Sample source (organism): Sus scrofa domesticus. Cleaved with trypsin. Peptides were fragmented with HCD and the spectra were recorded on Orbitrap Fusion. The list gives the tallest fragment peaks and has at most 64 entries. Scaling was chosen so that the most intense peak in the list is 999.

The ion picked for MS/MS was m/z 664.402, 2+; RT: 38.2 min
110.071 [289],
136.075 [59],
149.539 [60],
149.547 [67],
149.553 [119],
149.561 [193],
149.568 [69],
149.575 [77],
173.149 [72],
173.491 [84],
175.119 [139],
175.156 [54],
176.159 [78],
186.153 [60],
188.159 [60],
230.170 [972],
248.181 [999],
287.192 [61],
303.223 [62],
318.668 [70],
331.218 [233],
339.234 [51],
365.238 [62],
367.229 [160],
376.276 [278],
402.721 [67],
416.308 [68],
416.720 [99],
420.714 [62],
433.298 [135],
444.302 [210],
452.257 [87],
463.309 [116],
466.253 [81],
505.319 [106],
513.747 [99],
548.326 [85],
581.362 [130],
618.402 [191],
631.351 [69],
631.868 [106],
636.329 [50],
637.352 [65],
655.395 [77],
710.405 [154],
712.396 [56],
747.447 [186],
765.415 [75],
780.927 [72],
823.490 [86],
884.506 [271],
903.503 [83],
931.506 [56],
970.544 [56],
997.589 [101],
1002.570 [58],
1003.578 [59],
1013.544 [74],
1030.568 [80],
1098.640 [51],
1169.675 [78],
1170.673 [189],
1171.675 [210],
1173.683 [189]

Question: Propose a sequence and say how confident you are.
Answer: [TMT6plex]-TIHELEK[TMT6plex]
Posterior probability: 99%

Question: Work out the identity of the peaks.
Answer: [(230.170, "intact tag"), (110.071, "imm. H"), (376.276, "y1"), (884.506, "y5"), (331.218, "b1"), (444.302, "b2"), (618.402, "y3"), (747.447, "y4"), (710.405, "b4"), (581.362, "b3"), (505.319, "y2"), (997.589, "y6"), (823.490, "b5"), (655.395, "precursor-H2O++"), (416.308, "a2"), (303.223, "a1")]

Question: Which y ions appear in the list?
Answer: y1, y2, y3, y4, y5 and y6.